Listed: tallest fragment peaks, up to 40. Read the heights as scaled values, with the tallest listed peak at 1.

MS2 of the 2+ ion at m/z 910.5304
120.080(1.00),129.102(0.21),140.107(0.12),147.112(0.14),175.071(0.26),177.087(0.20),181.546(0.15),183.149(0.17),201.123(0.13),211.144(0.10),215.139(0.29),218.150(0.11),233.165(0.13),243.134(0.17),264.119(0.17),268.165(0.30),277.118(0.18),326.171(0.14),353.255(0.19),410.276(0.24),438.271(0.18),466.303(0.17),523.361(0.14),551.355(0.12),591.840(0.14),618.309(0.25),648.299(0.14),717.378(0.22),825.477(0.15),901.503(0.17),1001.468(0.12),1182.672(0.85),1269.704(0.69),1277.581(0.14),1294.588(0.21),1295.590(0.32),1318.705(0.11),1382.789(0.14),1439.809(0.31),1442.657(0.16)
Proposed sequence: IGPLGLSPK(+56.03)K(+56.03)VGDDIAK (90%)
Mods: propionylation on K9 and propionylation on K10
Formula: C83H142N20O25
Precursor error: +0.4 ppm
Matched intensity: 54%
Bond coverage: 11 of 16
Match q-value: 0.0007
Explained peaks:
129.10 y1-H2O+
147.11 y1+
183.15 internal PL-CO
201.12 y2-NH3+
211.14 internal PL
218.15 y2+
268.17 b3+
410.28 a5+
438.27 b5+
466.30 internal PK(+56.03)K(+56.03)
523.36 a6+
551.36 b6+
591.84 y10++
618.31 y6+
717.38 y7+
825.48 y15++
901.50 y8+
1182.67 y10+
1269.70 y11+
1382.79 y12+
1439.81 y13+

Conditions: The study's record names Escherichia coli and Homo sapiens. The proteins had been digested by trypsin. Peptides were fragmented with HCD and the spectra were recorded on Orbitrap Eclipse.